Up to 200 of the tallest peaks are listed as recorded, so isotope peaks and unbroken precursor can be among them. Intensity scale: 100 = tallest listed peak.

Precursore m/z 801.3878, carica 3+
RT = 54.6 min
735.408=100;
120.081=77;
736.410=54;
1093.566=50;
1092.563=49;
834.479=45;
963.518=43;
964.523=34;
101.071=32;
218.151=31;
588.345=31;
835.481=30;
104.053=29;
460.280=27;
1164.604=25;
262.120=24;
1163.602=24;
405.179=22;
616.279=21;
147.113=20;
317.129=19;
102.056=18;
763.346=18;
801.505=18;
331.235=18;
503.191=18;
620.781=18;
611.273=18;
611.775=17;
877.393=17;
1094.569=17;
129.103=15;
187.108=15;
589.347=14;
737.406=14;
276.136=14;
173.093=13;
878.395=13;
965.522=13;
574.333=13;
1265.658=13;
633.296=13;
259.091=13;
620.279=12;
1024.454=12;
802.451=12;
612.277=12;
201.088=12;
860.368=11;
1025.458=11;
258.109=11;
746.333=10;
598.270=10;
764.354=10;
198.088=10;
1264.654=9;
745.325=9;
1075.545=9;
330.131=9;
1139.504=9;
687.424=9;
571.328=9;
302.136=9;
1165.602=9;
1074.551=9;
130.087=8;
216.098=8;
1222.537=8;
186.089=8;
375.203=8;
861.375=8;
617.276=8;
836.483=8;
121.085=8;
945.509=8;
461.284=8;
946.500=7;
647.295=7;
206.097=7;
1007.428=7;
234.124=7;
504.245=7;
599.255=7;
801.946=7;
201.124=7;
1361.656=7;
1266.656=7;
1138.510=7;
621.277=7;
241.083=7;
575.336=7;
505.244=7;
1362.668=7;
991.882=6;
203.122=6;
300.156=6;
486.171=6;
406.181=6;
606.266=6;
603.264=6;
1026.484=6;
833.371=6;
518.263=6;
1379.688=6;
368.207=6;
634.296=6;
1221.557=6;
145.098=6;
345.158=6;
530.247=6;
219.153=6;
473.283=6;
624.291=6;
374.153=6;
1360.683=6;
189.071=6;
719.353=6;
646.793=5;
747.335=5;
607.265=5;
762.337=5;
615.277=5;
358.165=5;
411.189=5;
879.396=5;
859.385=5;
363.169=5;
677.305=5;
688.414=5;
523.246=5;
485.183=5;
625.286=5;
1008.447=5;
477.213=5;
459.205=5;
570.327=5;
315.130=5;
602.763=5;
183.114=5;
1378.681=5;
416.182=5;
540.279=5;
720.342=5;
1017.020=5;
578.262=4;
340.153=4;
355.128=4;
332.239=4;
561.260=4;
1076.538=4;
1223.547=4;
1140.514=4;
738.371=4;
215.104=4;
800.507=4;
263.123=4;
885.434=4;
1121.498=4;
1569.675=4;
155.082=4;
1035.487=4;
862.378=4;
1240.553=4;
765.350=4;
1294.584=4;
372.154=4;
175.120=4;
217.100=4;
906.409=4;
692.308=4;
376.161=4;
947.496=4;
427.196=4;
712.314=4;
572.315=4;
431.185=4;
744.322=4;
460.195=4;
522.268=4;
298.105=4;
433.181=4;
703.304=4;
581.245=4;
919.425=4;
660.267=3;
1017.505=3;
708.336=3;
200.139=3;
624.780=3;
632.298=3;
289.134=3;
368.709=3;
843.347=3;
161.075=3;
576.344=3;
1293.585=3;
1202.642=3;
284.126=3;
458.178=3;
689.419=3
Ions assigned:
y1: 147.11
y2: 218.15
y3: 331.24
y4: 460.28
y5: 588.35
y6: 735.41
y6 2+: 368.21
y7: 834.48
y8: 963.52
y9: 1092.56
y10: 1163.60
y11: 1264.65
y12: 1378.68
b2: 189.07
b3: 317.13
b4: 374.15
b5: 503.19
b6: 616.28
b7: 763.35
b8: 877.39
b9: 1024.45
b10: 1138.51
y1-H2O: 129.10
y1-NH3: 130.09
y2-H2O: 200.14
y2-NH3: 201.12
y5-H2O: 570.33
y8-H2O: 945.51
y8-NH3: 946.50
y9-H2O: 1074.55
y9-NH3: 1075.55
y12-H2O: 1360.68
y12-NH3: 1361.66
y15-NH3 2+: 885.43
b5-H2O: 485.18
b5-NH3: 486.17
b6-H2O: 598.27
b6-NH3: 599.26
b8-H2O: 859.39
b8-NH3: 860.37
b9-NH3: 1007.43
b11-H2O: 1221.56
b11-NH3: 1222.54
a2: 161.08
a3: 289.13
internal TA-CO: 145.10
internal TA-H2O: 155.08
internal TA: 173.09
internal GQ: 186.09
internal NT-H2O: 198.09
internal AE: 201.09
internal NT: 216.10
internal FN-CO: 234.12
internal QE: 258.11
internal FN: 262.12
internal FQ: 276.14
internal TAE-H2O: 284.13
internal GEL: 300.16
internal TAE: 302.14
internal QGE: 315.13
internal AEE: 330.13
internal EEV-H2O: 340.15
internal FNT-H2O: 345.16
internal EEV: 358.17
internal FNT: 363.17
internal GQGE: 372.15
internal LFN: 375.20
internal NFN: 376.16
internal FQE: 405.18
internal NTAE: 416.18
internal NFNT: 477.21
internal ELFN: 504.25
internal FQEI: 518.26
imm(Q): 101.07
imm(E): 102.06
imm(M): 104.05
imm(F): 120.08
imm(F) 13C: 121.09
y2 13C: 219.15
internal FN 13C: 263.12
y3 13C: 332.24
y6 2+ 13C: 368.71
internal FQE 13C: 406.18
y4 13C: 461.28
y5 13C: 589.35
b6 13C: 617.28
y6 13C: 736.41
b7 13C: 764.35
b7 13C2: 765.35
y7 13C: 835.48
y7 13C2: 836.48
b8-NH3 13C: 861.38
b8-NH3 13C2: 862.38
b8 13C: 878.40
b8 13C2: 879.40
y8-NH3 13C: 947.50
y8 13C: 964.52
y8 13C2: 965.52
b9 13C: 1025.46
y9-NH3 13C: 1076.54
y9 13C: 1093.57
y9 13C2: 1094.57
b10 13C: 1139.50
b10 13C2: 1140.51
y10 13C: 1164.60
y10 13C2: 1165.60
b11-NH3 13C: 1223.55
y11 13C: 1265.66
y11 13C2: 1266.66
y12-NH3 13C: 1362.67
y12 13C: 1379.69
Interpretation: MGQGELFNFNTAEEVFQEIAK
Confidence: 99%
Elemental formula: C107H160N26O35S | Precursor error: +6.5 ppm | Explained intensity: 73% | Bond coverage: 19 of 20 | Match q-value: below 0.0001 | Protein: F420-dependent formate dehydrogenase 1 subunit alpha (fdhA1, Q6LXQ1) | Location: 477-497 | Organism: Methanococcus maripaludis | Observed mass: 2401.142 Da

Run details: Species in the dataset: Nitratidesulfovibrio vulgaris str. Hildenborough and Methanococcus maripaludis S2. Recorded for this sample: material: whole cells; medium: CCMA medium, anaerobic, 37 °C; time: stationary phase. Digested with trypsin. The instrument was Orbitrap Exploris 480, and the fragmentation method was HCD.